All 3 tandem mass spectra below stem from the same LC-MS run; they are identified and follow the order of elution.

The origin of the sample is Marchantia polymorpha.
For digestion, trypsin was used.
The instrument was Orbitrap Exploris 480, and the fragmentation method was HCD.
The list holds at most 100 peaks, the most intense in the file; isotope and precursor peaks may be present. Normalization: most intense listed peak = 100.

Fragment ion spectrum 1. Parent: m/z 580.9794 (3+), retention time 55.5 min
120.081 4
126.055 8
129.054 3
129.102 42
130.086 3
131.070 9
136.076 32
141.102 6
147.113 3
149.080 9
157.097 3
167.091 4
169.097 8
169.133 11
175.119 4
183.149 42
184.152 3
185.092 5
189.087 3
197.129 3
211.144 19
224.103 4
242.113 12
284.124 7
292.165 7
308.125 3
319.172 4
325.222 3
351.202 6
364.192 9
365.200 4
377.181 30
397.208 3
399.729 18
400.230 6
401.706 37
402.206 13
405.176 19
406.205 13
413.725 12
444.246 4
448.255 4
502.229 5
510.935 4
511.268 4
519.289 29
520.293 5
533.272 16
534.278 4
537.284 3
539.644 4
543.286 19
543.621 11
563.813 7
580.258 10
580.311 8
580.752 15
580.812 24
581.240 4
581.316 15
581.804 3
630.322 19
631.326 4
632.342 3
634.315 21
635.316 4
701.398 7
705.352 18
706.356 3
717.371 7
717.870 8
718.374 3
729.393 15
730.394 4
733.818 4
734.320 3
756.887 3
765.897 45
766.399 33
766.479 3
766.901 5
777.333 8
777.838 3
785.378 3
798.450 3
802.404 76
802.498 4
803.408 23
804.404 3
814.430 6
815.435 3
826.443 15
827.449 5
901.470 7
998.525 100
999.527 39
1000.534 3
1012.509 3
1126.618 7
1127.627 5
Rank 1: LPPSGYKPVPADISSGR (0.99)
Error: -2.4 ppm; Matched intensity: 70%; Cleavages seen: 13 of 16; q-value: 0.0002; Observed mass: 1739.916 Da; Residues whose order the peaks leave open: S4-Y6, S15-G16
Assignments:
175.119  y1
319.172  y3
406.205  y4
519.289  y5
634.315  y6
705.352  y7
802.404  y8
401.706  y8++
901.470  y9
998.525  y10
1126.618  y11
563.813  y11++
717.371  y14++
765.897  y15++
510.935  y15+++
814.430  y16++
543.286  y16+++
211.144  b2
785.378  y8-NH3
756.887  y15-H2O++
183.149  a2
141.102  int PA-CO
157.097  int PS-CO
169.097  int PA
169.133  int PV-CO
185.092  int PS
197.129  int PV
224.103  int PSG-H2O
242.113  int PSG
284.124  int PAD
292.165  int YK
308.125  int SGY
325.222  int KPV
397.208  int PADI
405.176  int PSGY
502.229  int PPSGY
533.272  int PSGYK
630.322  int PPSGYK
136.076  Imm-Y
184.152  a2 M+1
402.206  y8++ M+1
511.268  y15+++ M+1
520.293  y5 M+1
534.278  int PSGYK M+1
543.621  y16+++ M+1
631.326  int PPSGYK M+1
635.316  y6 M+1
706.356  y7 M+1
717.870  y14++ M+1
718.374  y14++ M+2
766.399  y15++ M+1
766.901  y15++ M+2
803.408  y8 M+1
804.404  y8 M+2
999.527  y10 M+1
1000.534  y10 M+2
1127.627  y11 M+1

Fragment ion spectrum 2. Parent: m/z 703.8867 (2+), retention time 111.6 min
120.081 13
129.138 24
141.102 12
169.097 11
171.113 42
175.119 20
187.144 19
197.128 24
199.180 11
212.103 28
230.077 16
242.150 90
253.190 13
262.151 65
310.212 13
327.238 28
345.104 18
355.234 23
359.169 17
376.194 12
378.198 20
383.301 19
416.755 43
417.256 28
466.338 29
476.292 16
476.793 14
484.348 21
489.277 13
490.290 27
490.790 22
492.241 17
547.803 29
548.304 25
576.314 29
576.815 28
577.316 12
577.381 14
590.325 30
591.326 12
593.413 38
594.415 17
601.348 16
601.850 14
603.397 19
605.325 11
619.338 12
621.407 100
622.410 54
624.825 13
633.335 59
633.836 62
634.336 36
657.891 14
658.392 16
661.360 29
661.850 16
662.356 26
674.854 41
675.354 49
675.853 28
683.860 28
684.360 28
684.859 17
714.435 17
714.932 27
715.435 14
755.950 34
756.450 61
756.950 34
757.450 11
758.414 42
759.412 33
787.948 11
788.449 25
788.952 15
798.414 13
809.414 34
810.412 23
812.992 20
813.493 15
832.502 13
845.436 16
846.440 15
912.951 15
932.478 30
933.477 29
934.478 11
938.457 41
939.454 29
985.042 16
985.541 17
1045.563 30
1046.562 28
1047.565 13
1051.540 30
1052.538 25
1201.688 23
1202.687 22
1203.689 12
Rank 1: LGALLEGFLNSSGK picked at isotope +1 (0.99)
Matched intensity: 17%; Cleavages seen: 8 of 13; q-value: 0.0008; From protein: Uncharacterized protein (Mp_3g19350, A0AAF6B2I9); Protein's organism: Marchantia polymorpha; Observed mass: 1405.759 Da (M+1 peak); Residues whose order the peaks leave open: L1-G2, G7-F8, S11-K14
Assignments:
378.198  y4
492.241  y5
605.325  y6
809.414  y8
938.457  y9
1051.540  y10
171.113  b2
242.150  b3
355.234  b4
327.238  a4
120.081  Imm-F
810.412  y8 M+1
939.454  y9 M+1
1052.538  y10 M+1

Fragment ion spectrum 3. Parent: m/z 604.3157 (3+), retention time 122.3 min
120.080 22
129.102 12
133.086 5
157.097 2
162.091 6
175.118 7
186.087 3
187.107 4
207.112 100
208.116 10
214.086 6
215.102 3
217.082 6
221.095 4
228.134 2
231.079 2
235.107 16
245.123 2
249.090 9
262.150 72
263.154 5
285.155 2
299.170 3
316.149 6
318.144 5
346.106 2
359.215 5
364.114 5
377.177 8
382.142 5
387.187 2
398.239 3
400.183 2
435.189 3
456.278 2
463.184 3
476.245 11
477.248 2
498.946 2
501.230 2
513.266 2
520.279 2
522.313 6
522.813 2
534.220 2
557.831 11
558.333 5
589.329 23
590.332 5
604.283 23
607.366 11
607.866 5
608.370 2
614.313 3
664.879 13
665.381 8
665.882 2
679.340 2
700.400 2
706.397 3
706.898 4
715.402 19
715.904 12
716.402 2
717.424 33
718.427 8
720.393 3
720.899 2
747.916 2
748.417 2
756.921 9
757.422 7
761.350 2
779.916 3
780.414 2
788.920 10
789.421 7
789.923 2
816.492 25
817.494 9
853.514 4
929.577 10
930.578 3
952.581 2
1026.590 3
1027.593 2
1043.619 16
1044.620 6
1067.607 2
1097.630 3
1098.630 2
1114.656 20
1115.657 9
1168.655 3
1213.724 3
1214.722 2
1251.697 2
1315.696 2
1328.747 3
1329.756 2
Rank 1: SFM(ox)TDVANLVKLVDSR (0.99)
Error: -2.3 ppm; Matched intensity: 87%; Cleavages seen: 14 of 15; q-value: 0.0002; From protein: Biotin carboxyl carrier protein of acetyl-CoA carboxylase (AXG93_3932s1090, A0A176VKB0); Protein's organism: Marchantia polymorpha; Observed mass: 1809.925 Da; Residues whose order the peaks leave open: S1-F2
Assignments:
175.118  y1
262.150  y2
377.177  y3
476.245  y4
589.329  y5
717.424  y6
359.215  y6++
816.492  y7
929.577  y8
1043.619  y9
522.313  y9++
1114.656  y10
557.831  y10++
1213.724  y11
607.366  y11++
1328.747  y12
664.879  y12++
715.402  y13++
788.920  y14++
235.107  b2
382.142  b3
245.123  y2-NH3
700.400  y6-NH3
1026.590  y9-NH3
1097.630  y10-NH3
706.397  y13-H2O++
756.921  y14-CH4SO++
779.916  y14-H2O++
318.144  b3-CH4SO
534.220  b5-CH4SO
207.112  a2
186.087  int AN
187.107  int DV-CO
215.102  int DV
217.082  int TD
221.095  int M(ox)T-CO
228.134  int NL
231.079  int M(ox)T-H2O
249.090  int M(ox)T
285.155  int VAN
299.170  int ANL
316.149  int TDV
346.106  int M(ox)TD-H2O
364.114  int M(ox)TD
387.187  int TDVA
398.239  int VANL
400.183  int DVAN
456.278  int KLVD
463.184  int M(ox)TDV
120.080  Imm-F
208.116  a2 M+1
263.154  y2 M+1
477.248  y4 M+1
522.813  y9++ M+1
558.333  y10++ M+1
590.332  y5 M+1
607.866  y11++ M+1
608.370  y11++ M+2
665.381  y12++ M+1
665.882  y12++ M+2
706.898  y13-H2O++ M+1
715.904  y13++ M+1
716.402  y13++ M+2
718.427  y6 M+1
757.422  y14-CH4SO++ M+1
780.414  y14-H2O++ M+1
789.421  y14++ M+1
789.923  y14++ M+2
817.494  y7 M+1
930.578  y8 M+1
1027.593  y9-NH3 M+1
1044.620  y9 M+1
1098.630  y10-NH3 M+1
1115.657  y10 M+1
1214.722  y11 M+1
1329.756  y12 M+1